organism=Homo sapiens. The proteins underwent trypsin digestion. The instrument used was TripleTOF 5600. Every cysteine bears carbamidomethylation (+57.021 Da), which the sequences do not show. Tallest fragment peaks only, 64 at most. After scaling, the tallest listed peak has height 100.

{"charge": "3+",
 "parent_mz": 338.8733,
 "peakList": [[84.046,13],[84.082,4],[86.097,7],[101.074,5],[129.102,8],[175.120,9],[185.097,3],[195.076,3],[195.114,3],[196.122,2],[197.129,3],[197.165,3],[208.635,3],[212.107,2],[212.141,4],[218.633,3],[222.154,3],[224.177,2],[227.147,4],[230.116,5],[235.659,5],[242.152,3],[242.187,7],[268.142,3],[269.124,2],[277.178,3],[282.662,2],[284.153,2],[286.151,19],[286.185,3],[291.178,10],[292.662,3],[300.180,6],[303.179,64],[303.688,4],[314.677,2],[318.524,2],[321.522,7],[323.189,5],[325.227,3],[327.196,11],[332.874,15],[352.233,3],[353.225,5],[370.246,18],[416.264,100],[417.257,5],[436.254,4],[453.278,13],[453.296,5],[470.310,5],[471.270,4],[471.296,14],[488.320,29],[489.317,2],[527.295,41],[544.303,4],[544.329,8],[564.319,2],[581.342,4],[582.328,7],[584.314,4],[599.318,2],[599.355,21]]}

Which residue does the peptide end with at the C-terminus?
Arginine, symbol R.

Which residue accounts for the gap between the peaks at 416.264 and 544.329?
For a gap of 128.065, the match is glutamine (Q), with residue mass 128.059.

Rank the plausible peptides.
1. KIQTQLQR - firm, 99%

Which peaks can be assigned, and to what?
y1 (175.120); y2 (303.179); y3 (416.264); y3^2 (208.635); y4 (544.329); y5^2 (323.189); b2 (242.187); b3 (370.246); b4 (471.296); b5 (599.355); b5^2 (300.180); y2-NH3 (286.151); y4-NH3 (527.295); y5-NH3^2 (314.677); b2-H2O (224.177); b3-H2O (352.233); b3-NH3 (353.225); b4-H2O (453.278); b4-H2O^2 (227.147); b5-H2O (581.342); b5-NH3 (582.328); b5-H2O^2 (291.178); precursor-H2O^3 (332.874); internal-QT (230.116); internal-IQ (242.152); Q-NH3 immonium (84.046); K-NH3 immonium (84.082); L/I immonium (86.097)

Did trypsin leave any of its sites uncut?
Count: 1. Location: after K1.

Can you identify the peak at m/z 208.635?
The annotation at m/z 208.635 is y3^2, which stands for the last 3 residues (LQR), charge 2+.

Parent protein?
Aminopeptidase N (ANPEP, P15144), residues 641 to 648.

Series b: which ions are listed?
b2, b3, b4 and b5.